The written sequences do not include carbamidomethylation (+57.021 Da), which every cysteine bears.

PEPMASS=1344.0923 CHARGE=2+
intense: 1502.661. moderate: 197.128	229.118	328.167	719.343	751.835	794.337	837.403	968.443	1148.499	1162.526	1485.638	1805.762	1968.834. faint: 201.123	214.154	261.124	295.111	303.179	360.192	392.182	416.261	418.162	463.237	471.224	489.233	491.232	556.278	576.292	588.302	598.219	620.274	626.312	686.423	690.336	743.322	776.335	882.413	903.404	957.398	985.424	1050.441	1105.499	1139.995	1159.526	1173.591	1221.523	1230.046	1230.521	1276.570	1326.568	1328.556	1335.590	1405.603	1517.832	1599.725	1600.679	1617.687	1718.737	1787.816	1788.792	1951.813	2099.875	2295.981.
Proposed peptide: VEYPVMYSTDPENGHMFNCIQR, 99%
Matched intensity: 82% | From protein: Glutathione S-transferase 3, mitochondrial (Mgst3, Q9CPU4) | Location: 38-59 | Organism: Mus musculus | Order not fixed by the main ion series: V1-E2, Q21-R22
Fragment assignments:
197.128 int(PV)
201.123 a(2)
229.118 b(2)
261.124 int(YP)
295.111 int(MY)
303.179 y(2)
328.167 int(PVM)
360.192 int(YPV)
392.182 b(3)
416.261 y(3)
471.224 b(4)-H2O
489.233 b(4)
491.232 int(YPVM)
576.292 y(4)
588.302 b(5)
690.336 y(5)
719.343 b(6)
743.322 y(12)-NH3++
751.835 y(12)++
837.403 y(6)
882.413 b(7)
968.443 y(7)
1050.441 y(17)++
1105.499 y(8)
1139.995 y(19)-NH3++
1148.499 y(19)++
1162.526 y(9)
1221.523 y(20)-NH3++
1276.570 y(10)
1405.603 y(11)
1485.638 y(12)-NH3
1502.661 y(12)
1617.687 y(13)
1718.737 y(14)
1805.762 y(15)
1951.813 y(16)-NH3
1968.834 y(16)
2099.875 y(17)
2295.981 y(19)

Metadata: Derived from Mus musculus. Sample conditions: genotype: wild type. Protein cleavage by trypsin. Run on Q Exactive Plus, fragmented with HCD.